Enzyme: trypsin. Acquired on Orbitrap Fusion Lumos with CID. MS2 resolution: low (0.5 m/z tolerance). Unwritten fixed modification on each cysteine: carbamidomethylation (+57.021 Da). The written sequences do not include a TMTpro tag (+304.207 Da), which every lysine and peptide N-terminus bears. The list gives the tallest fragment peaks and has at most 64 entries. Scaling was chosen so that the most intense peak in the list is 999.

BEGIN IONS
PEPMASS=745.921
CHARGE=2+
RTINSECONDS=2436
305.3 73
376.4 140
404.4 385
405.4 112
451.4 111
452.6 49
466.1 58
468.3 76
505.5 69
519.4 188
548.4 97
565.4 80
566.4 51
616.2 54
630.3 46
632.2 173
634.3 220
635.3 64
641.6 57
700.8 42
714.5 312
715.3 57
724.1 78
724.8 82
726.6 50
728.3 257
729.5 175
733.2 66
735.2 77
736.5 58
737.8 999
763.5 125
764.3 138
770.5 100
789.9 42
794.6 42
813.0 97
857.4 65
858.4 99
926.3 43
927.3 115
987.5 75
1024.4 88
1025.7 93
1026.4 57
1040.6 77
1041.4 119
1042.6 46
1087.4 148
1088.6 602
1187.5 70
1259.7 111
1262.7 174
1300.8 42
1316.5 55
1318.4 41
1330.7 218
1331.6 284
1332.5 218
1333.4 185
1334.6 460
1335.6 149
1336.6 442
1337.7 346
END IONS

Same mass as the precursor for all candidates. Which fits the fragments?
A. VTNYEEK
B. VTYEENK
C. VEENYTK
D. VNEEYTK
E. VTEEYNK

Selected: E, VTEEYNK. The matched b and y ions number 5 for A, 7 for B, 5 for C, 5 for D and 11 for E.

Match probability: 99%
Matched peaks: 376.4 is a1, 404.4 is b1, 405.4 is b1 iso1, 451.4 is y1, 505.5 is b2, 548.4 is y2-NH3, 565.4 is y2, 616.2 is b3-H2O, 634.3 is b3, 635.3 is b3 iso1, 728.3 is y3, 737.8 is prec-NH3++, 763.5 is b4, 857.4 is y4, 926.3 is b5, 1040.6 is b6, 1087.4 is y6